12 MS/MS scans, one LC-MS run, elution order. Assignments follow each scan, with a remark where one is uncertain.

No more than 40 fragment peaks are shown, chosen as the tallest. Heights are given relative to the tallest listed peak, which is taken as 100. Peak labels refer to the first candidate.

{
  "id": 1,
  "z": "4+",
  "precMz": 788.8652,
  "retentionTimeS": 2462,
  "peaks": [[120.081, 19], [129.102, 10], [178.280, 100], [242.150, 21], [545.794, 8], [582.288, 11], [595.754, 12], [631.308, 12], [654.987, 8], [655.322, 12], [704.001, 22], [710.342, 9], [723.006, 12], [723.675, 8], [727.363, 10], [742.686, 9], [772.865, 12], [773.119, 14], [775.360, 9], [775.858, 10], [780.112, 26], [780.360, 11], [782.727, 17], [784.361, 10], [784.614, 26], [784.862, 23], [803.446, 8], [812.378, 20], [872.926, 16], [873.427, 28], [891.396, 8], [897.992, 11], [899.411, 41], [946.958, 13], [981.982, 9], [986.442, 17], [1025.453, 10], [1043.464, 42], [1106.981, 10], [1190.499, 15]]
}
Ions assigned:
582.288 y5
812.378 y7
899.411 y8
986.442 y9
1043.464 y10
1190.499 y11
595.754 y11(2+)
242.150 b2
727.363 b7
872.926 b16(2+)
981.982 b18(2+)
129.102 y1-18
1025.453 y10-18
710.342 b7-17
772.865 precursor-64(4+)
784.361 precursor-18(4+)
784.614 precursor-17(4+)
120.081 imm F
773.119 precursor-64(4+) isotope
784.862 precursor-17(4+) isotope
873.427 b16(2+) isotope
Likeliest peptide: LQDAEAVTIGKLNM[Oxidation]DEFAM[Oxidation]GSSTENSAYK [0.90]
PTMs: oxidation on M14 and oxidation on M19
Formula: C132H210N34O51S2
Share of listed intensity explained: 54%
Backbone bonds with an ion: 9 of 28
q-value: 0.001
Protein match: Glutamyl-tRNA(Gln) amidotransferase subunit A (gatA, O06491)
Taxon: Bacillus subtilis

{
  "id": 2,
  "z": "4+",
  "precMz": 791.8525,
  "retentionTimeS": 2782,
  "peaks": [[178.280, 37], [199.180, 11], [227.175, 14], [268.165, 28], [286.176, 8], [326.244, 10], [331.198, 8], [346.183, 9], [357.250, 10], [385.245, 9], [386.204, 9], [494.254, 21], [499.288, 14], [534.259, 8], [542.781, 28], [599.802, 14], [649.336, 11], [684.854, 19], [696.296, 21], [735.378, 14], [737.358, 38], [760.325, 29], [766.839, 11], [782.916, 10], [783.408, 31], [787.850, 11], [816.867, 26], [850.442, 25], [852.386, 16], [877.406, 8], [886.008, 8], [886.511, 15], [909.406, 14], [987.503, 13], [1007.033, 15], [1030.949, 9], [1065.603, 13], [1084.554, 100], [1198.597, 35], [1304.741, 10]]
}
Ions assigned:
696.296 y10(2+)
760.325 y11(2+)
816.867 y12(2+)
852.386 y13(2+)
909.406 y14(2+)
1030.949 y16(2+)
227.175 b2
326.244 b3
877.406 y14-64(2+)
199.180 a2
Likeliest peptide: ILVMNEDGTMNENALQYQGM[+15.9949]DRFEC[+71.0371]R [0.90]
Protein match: Valine--tRNA ligase (valS, Q05873)
Taxon: Bacillus subtilis

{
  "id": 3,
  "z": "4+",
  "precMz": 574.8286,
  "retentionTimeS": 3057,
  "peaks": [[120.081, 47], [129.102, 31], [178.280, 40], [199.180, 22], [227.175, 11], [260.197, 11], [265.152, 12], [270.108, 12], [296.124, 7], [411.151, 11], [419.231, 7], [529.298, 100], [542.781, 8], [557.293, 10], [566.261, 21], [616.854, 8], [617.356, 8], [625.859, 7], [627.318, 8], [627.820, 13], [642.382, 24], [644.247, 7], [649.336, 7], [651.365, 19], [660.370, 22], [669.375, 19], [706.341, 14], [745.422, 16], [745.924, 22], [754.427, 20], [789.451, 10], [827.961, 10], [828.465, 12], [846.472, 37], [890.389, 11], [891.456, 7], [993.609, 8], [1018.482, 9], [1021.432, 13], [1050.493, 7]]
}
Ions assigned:
260.197 y2
529.298 y5
265.152 y5(2+)
642.382 y6
789.451 y7
846.472 y8
227.175 b2
993.609 b9
625.859 b12(2+)
669.375 b13(2+)
754.427 b15(2+)
827.961 b16(2+)
129.102 y1-18
828.465 y8-18
616.854 b12-18(2+)
660.370 b13-18(2+)
745.422 b15-18(2+)
199.180 a2
270.108 internal PGD
120.081 imm F
617.356 b12-18(2+) isotope
745.924 b15-18(2+) isotope
Likeliest peptide: IILTRPAVEAGESLGFLPGDLK [0.90]
PTMs: none
Formula: C105H174N26O31
Share of listed intensity explained: 68%
Backbone bonds with an ion: 9 of 21
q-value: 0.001
Protein match: PhoH-like protein (phoH, P46343)
Taxon: Bacillus subtilis

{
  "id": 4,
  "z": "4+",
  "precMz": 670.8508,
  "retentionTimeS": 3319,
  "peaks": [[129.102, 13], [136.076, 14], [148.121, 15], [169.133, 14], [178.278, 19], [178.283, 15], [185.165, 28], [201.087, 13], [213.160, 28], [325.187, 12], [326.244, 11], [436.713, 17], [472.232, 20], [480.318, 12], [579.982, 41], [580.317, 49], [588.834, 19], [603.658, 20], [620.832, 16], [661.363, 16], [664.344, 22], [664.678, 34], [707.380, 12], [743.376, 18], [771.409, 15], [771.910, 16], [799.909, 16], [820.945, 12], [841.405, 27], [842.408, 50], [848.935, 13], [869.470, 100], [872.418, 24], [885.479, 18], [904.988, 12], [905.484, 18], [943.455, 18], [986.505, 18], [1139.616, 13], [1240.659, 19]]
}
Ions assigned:
885.479 y8
707.380 y13(2+)
771.409 y14(2+)
820.945 y15(2+)
869.470 y16(2+)
579.982 y16(3+)
904.988 y17(2+)
603.658 y17(3+)
743.376 b7
872.418 b8
943.455 b9
129.102 y1-18
325.187 internal PVQ
580.317 y16(3+) isotope
771.910 y14(2+) isotope
905.484 y17(2+) isotope
Likeliest peptide: C[+71.0371]LVDIGAEAPVQIIC[+71.0371]GAPNVDKGQK [0.90]
Protein match: Phenylalanine--tRNA ligase beta subunit (pheT, P17922)
Taxon: Bacillus subtilis

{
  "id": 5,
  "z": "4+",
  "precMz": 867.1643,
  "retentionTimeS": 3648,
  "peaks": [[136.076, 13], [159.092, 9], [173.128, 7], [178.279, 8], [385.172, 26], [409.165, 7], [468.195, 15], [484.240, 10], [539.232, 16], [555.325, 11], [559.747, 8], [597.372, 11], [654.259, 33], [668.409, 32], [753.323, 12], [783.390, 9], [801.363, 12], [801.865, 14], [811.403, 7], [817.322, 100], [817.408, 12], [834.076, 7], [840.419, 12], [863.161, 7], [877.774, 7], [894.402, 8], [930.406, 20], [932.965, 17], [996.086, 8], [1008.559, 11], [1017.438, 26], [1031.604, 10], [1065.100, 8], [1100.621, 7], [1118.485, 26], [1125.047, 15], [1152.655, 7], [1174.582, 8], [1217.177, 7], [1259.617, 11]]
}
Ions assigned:
468.195 y3
539.232 y4
654.259 y5
817.322 y6
409.165 y6(2+)
930.406 y7
1017.438 y8
1118.485 y9
559.747 y9(2+)
801.363 y14(2+)
894.402 y15(2+)
597.372 b5
668.409 b6
932.965 b17(2+)
1125.047 b21(2+)
1174.582 b22(2+)
753.323 y6-64
1259.617 b24-18(2+)
385.172 internal PGTE
484.240 internal PTGEV
136.076 imm Y
159.092 imm W
801.865 y14(2+) isotope
Likeliest peptide: IKNQIAPGTEGGFTTYWPTGEVTSIYDAC[+71.0371]M[+15.9949]K [0.90]
Protein match: Aconitate hydratase A (citB, P09339)
Taxon: Bacillus subtilis

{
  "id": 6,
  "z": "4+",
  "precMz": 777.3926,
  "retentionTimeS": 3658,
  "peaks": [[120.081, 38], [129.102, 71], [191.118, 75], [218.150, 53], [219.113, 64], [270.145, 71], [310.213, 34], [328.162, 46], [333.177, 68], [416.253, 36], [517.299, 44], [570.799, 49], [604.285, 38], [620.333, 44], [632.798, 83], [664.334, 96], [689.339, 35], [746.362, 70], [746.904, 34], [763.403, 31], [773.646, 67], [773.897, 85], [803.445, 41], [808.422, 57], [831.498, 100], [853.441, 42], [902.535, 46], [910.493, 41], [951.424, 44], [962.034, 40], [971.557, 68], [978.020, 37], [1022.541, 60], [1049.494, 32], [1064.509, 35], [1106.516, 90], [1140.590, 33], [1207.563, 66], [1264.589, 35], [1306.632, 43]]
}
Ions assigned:
218.150 y2
333.177 y3
517.299 y5
664.334 y6
763.403 y7
1049.494 y10
1106.516 y11
1207.563 y12
604.285 y12(2+)
1306.632 y13
808.422 y16(2+)
219.113 b2
951.424 b8
1064.509 b9
1264.589 b11
632.798 b11(2+)
689.339 b12(2+)
746.362 b13(2+)
129.102 y1-18
191.118 a2
310.213 internal PLV
120.081 imm F
Likeliest peptide: AFVEKDC[+71.0371]SIAEINPLVVTGDGNVM[+15.9949]ALDAK [0.90]
Protein match: Succinate--CoA ligase [ADP-forming] subunit beta (sucC, P80886)
Taxon: Bacillus subtilis

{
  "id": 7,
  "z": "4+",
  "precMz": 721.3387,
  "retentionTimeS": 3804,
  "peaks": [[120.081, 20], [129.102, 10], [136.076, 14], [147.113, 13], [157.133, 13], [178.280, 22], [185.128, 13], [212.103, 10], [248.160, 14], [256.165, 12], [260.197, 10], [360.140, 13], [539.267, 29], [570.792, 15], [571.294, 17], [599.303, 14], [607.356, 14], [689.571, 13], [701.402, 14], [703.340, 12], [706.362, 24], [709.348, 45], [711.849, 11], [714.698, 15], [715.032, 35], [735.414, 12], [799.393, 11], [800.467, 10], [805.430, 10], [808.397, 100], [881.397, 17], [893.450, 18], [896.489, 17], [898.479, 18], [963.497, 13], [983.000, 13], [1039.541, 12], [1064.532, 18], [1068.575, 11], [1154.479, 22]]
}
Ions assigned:
147.113 y1
709.348 y13(2+)
808.397 y15(2+)
539.267 y15(3+)
893.450 y17(2+)
1154.479 b12
129.102 y1-18
799.393 y15-18(2+)
120.081 imm F
136.076 imm Y
Likeliest peptide: GGTDGSQLSYMGLPTPNIFTGGENFHGK [0.60]

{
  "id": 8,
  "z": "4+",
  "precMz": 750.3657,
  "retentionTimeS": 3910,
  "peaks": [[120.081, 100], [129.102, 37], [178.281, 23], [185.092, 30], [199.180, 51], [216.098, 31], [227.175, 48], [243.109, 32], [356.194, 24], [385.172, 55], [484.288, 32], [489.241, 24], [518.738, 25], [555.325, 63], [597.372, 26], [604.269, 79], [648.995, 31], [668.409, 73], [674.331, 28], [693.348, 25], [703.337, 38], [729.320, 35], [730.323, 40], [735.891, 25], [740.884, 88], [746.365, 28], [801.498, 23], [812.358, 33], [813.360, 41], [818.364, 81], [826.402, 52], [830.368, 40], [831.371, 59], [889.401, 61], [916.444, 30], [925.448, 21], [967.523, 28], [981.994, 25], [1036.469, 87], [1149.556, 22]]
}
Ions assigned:
489.241 y4
604.269 y5
703.337 y6
818.364 y7
889.401 y8
1036.469 y9
518.738 y9(2+)
1149.556 y10
674.331 y12(2+)
227.175 b2
826.402 b16(2+)
925.448 b18(2+)
981.994 b19(2+)
916.444 b18-18(2+)
199.180 a2
120.081 imm F
Likeliest peptide: LLAGGEGDDSKGYFIQPTIFADVDENAR [0.90]
PTMs: none
Formula: C132H200N34O46
Share of listed intensity explained: 46%
Backbone bonds with an ion: 9 of 27
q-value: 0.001
Protein match: 1-pyrroline-5-carboxylate dehydrogenase (rocA, P39634)
Taxon: Bacillus subtilis

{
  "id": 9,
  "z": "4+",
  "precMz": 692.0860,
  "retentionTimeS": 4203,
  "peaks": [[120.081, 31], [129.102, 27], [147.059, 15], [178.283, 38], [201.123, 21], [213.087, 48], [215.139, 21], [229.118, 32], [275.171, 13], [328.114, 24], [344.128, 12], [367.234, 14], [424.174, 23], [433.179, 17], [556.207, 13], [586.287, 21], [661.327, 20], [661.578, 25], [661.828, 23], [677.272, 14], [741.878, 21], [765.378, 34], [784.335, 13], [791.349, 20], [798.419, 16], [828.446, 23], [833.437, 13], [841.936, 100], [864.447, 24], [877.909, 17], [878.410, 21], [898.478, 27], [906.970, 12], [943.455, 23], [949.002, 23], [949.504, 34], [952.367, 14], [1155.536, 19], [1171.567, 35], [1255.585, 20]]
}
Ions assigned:
275.171 y2
765.378 y6
864.447 y7
1255.585 y10
741.878 y12(2+)
798.419 y13(2+)
841.936 y14(2+)
898.478 y15(2+)
949.002 y16(2+)
877.909 b17(2+)
129.102 y1-18
677.272 b8-18
952.367 b10-18
120.081 imm F
878.410 b17(2+) isotope
949.504 y16(2+) isotope
Likeliest peptide: M[+15.9949]TGAGFGGC[+71.0371]TISIVKDEFVDDFIQK [0.90]
Protein match: Galactokinase (galK, P39574)
Taxon: Bacillus subtilis

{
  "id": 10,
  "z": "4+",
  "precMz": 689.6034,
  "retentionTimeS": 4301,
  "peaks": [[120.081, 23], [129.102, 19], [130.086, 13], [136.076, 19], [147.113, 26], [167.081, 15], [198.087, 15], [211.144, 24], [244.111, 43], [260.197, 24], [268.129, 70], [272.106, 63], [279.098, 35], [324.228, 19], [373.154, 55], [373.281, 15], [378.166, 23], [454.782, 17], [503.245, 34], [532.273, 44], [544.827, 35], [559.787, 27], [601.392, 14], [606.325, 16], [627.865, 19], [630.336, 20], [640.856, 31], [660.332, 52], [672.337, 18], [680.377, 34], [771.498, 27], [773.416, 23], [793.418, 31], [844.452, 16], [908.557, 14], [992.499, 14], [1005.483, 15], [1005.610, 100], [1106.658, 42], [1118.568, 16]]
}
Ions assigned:
147.113 y1
532.273 y5
660.332 y6
773.416 y7
844.452 y8
793.418 y22(3+)
279.098 b2
378.166 b3
129.102 y1-18
130.086 y1-17
324.228 internal PLL
120.081 imm F
136.076 imm Y
Likeliest peptide: YDVPLLPVDSEHSAIFQALQGEQAK [0.90]
PTMs: none
Formula: C124H191N31O40
Share of listed intensity explained: 30%
Backbone bonds with an ion: 7 of 24
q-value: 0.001
Protein match: 1-deoxy-D-xylulose 5-phosphate reductoisomerase (dxr, O31753)
Taxon: Bacillus subtilis

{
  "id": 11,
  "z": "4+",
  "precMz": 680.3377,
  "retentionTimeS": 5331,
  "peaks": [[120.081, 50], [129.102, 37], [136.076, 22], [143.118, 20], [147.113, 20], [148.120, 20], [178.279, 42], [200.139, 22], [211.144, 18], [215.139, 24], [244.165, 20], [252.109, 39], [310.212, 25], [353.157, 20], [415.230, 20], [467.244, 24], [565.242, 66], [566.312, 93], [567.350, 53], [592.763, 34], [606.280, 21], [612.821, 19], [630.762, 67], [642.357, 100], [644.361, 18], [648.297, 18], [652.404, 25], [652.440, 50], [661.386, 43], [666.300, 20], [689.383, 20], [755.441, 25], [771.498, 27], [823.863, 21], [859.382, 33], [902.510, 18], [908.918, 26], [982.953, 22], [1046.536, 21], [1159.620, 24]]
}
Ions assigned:
147.113 y1
244.165 y2
415.230 y4
642.357 y7
755.441 y8
902.510 y9
823.863 b14(2+)
859.382 b15(2+)
908.918 b16(2+)
129.102 y1-18
120.081 imm F
Likeliest peptide: M[Oxidation]MPEDGIHTLTQFEAVFLGAVGNPK [0.50]; else MM[Oxidation]PEDGIHTLTQFEAVFLGAVGNPK [0.35]
Too few site-determining ions to place the modification firmly.
Protein match: Probable tartrate dehydrogenase/decarboxylase (ycsA, P42958)
Taxon: Bacillus subtilis

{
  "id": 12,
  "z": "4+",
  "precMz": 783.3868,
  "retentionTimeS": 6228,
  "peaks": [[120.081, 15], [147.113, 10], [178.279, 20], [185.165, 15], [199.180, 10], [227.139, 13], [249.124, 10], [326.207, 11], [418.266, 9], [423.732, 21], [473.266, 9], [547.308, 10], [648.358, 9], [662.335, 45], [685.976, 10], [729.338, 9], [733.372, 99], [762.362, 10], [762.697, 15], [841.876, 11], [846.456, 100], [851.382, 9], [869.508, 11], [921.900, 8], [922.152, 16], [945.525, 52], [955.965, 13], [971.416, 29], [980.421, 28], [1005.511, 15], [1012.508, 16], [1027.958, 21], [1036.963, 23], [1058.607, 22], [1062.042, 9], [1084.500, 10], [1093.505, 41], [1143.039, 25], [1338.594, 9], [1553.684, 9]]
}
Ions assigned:
147.113 y1
418.266 y4
547.308 y5
662.335 y6
733.372 y7
846.456 y8
423.732 y8(2+)
945.525 y9
473.266 y9(2+)
1058.607 y10
1338.594 b11
1553.684 b13
980.421 b17(2+)
1036.963 b18(2+)
1093.505 b19(2+)
1143.039 b20(2+)
841.876 b14-18(2+)
971.416 b17-18(2+)
1027.958 b18-18(2+)
1084.500 b19-18(2+)
249.124 a2
120.081 imm F
Likeliest peptide: EFDEGTFRQDLSQFGDSLLVIADESLAK [0.90]
PTMs: none
Formula: C138H212N34O49
Share of listed intensity explained: 73%
Backbone bonds with an ion: 11 of 27
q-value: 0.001
Protein match: Protein YloV (yloV, O34751)
Taxon: Bacillus subtilis

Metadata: The biological source of the sample is Bacillus subtilis subsp. subtilis str. 168. In-cell crosslinking mass spectrometry with the cleavable crosslinker DSSO was used to map protein-protein interactions in Bacillus subtilis. For this dataset the soluble proteome of crosslinked cells was separated by protein size exclusion chromatography into pools, each digested, with crosslinked peptides enriched and fractionated by cation exchange and peptide size exclusion chromatography before LC-MS; results were used to validate AlphaFold-Multimer models. Cells crosslinked in suspension with DSSO, lysed; soluble proteome fractionated by protein SEC into pools; tryptic digestion; crosslinked peptides enriched by SCX and separated by peptide SEC; Orbitrap Fusion Lumos or Q Exactive HF LC-MS/MS. The sample: strain: 168; material: cells, soluble proteome; treatment: in-cell crosslinking with DSSO; extract: crosslinked peptides enriched by cation exchange and size exclusion chromatography. Cleaved with trypsin. Tandem mass spectra were obtained on Orbitrap Fusion Lumos.